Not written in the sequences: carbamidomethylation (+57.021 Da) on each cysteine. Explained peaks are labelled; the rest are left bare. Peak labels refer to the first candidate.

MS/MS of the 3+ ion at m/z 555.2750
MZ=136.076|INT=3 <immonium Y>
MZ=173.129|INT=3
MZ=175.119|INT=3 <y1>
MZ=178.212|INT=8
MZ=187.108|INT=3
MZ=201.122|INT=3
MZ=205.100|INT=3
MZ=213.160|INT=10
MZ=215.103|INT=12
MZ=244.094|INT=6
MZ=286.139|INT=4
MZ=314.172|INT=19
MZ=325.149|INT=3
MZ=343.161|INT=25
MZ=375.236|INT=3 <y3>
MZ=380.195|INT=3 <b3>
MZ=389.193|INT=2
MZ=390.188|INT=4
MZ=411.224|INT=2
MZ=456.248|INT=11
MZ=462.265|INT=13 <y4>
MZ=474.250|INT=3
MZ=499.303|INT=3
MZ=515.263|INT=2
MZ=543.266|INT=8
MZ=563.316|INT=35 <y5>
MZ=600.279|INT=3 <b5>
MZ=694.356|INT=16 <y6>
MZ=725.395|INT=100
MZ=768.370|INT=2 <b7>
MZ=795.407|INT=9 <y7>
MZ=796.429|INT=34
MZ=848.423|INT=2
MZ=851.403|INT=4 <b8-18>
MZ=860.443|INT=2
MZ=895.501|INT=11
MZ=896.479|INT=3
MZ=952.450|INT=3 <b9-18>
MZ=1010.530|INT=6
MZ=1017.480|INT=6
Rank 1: IEHYGPATTMTSLSR, 99%
Modifications: none
Chemical formula: C71H114N20O24S
Calculated monoisotopic mass: 1662.8036 Da
Mass error: -0.2 ppm
Cleavages seen: 9 of 14
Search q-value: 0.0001
Neutral mass: 1662.803 Da

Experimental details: The study's record names Spodoptera frugiperda and Trichoplusia ni. Recorded for this sample: strain: High Five; material: cells; extract: tryptic peptides, high pH reversed-phase prefractionated; method: MaxQuant Andromeda peak list, HCD FTMS. Digestion: trypsin. These are deconvoluted peaks, so an ion of higher charge, the precursor included, can appear at its 1+ m/z.